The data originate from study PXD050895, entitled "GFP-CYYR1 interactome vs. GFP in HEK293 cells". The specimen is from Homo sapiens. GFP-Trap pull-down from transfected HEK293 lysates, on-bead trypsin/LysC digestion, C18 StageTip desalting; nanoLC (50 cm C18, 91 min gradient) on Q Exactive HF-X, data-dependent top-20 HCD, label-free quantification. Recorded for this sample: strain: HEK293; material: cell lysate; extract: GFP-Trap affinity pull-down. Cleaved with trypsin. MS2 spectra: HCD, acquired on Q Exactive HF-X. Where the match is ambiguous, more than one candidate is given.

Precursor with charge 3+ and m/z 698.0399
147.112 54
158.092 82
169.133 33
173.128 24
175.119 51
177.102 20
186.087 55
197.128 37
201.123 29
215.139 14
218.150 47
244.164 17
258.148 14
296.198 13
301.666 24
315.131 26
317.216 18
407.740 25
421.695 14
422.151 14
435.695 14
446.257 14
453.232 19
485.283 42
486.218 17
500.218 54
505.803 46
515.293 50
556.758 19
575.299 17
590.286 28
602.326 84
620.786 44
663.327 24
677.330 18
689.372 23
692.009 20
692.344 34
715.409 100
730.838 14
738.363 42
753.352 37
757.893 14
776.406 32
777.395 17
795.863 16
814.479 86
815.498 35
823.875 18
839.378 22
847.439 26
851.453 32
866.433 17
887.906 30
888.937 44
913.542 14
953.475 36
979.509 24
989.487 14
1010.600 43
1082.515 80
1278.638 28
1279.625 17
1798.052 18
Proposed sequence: KYEQGFITDPVVLSPKDR
Confidence: near certain
Next best: none close
Calculated mass: 2091.1001 Da
Share of listed intensity explained: 40%
Backbone bonds with an ion: 9 of 17
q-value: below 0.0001
Stretches of unproven order: K1-F6, T8-D9, P15-D17
Explained peaks: y1 = 175.119; y4 = 515.293; y4²⁺ = 258.148; y5 = 602.326; y5²⁺ = 301.666; y6 = 715.409; y7 = 814.479; y7²⁺ = 407.740; y8 = 913.542; y9 = 1010.600; y9²⁺ = 505.803; b6 = 753.352; b7 = 866.433; b9 = 1082.515; b10²⁺ = 590.286; b11 = 1278.638; y1-NH3 = 158.092; int PVV = 296.198
Probable co-eluting peptide: NAEFDRHEIQIYEEVAK, 3+, precursor 697.68. Ions: y1 = 147.112; b2 = 186.087; y2 = 218.150; b3 = 315.131; y3 = 317.216; y4 = 446.257; y5 = 575.299; y6 = 738.363; y7 = 851.453; y8 = 979.509